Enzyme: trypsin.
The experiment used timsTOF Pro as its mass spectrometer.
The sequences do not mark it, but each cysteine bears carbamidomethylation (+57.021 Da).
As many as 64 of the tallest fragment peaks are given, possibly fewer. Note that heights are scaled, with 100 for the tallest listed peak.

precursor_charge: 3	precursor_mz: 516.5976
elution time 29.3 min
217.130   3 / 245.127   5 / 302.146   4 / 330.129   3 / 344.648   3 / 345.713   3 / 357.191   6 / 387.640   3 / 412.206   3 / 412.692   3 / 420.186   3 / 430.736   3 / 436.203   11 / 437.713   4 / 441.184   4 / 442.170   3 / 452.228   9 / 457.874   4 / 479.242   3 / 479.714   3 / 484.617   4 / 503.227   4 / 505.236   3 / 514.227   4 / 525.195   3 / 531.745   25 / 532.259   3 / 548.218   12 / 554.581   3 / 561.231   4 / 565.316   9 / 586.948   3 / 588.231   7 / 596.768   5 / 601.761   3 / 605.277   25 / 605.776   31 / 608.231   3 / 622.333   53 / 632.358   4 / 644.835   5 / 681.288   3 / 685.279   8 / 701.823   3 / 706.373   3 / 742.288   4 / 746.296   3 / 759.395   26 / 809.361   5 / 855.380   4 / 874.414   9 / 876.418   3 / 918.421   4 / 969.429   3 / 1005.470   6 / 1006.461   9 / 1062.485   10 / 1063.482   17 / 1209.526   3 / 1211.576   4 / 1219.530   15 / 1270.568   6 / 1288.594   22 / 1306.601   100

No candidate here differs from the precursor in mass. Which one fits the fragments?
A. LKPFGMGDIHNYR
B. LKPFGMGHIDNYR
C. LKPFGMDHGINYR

(C)
Ion types: b and y; matched: 10 for A, 10 for B and 13 for C.

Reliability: very high, 99%
Labelled peaks: 452.228 is y(3) +NYR, 565.316 is y(4) +I, 622.333 is y(5) +G, 759.395 is y(6) +H, 874.414 is y(7) +D, 437.713 is y(7)^2, 1005.470 is y(8) +M, 503.227 is y(8)^2, 1062.485 is y(9) +G, 531.745 is y(9)^2, 1209.526 is y(10) +F, 605.277 is y(10)^2, 1306.601 is y(11) +P, 436.203 is y(11)^3, 596.768 is y(10)-NH3^2, 1288.594 is y(11)-H2O, 548.218 is int(PFGMD), 685.279 is int(PFGMDH), 605.776 is y(10)^2 M+1